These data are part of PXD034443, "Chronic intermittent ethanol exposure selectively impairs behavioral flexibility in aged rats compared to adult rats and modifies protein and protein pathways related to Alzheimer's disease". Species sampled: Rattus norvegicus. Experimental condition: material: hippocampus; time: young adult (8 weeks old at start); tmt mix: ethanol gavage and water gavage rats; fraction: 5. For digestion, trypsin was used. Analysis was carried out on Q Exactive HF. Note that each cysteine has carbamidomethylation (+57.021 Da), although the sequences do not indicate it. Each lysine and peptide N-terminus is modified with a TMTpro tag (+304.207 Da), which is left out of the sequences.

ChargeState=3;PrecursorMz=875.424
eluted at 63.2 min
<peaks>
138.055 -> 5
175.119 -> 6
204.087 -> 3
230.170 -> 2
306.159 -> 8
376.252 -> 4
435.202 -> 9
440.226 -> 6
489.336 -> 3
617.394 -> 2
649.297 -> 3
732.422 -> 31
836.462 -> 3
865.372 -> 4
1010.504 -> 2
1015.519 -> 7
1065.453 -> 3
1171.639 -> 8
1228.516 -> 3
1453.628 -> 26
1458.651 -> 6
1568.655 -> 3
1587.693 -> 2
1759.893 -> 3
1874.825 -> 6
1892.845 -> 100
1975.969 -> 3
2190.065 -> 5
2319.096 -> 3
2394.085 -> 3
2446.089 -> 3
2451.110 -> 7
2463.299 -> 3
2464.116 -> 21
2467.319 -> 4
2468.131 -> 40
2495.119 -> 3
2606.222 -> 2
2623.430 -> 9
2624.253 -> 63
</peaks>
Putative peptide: AIQDPARDPQYAESEVDEMR (high)
Matched intensity: 71%
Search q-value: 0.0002
Protein: Cytoplasmic dynein 2 light intermediate chain 1 (Dync2li1, Q6AY43)
Residues: 307-326
Species: Rattus norvegicus
Residues the ladder does not order: P5-R7, P9-Q10, A12-E13, S14-E15, V16-D17
Peak annotations:
y16: 1892.85
parent: 2624.25
b4: 732.42
y12: 1453.63
y3: 435.20
y2: 306.16
b8: 1171.64
internal DPAR: 440.23
y1: 175.12
y16-H2O: 1874.83
b17: 2190.07
y7: 865.37
b1: 376.25
b15: 1975.97
y9: 1065.45
y10: 1228.52
y5: 649.30
b13: 1759.89
b2: 489.34
y13: 1568.66
b18: 2319.10
b3: 617.39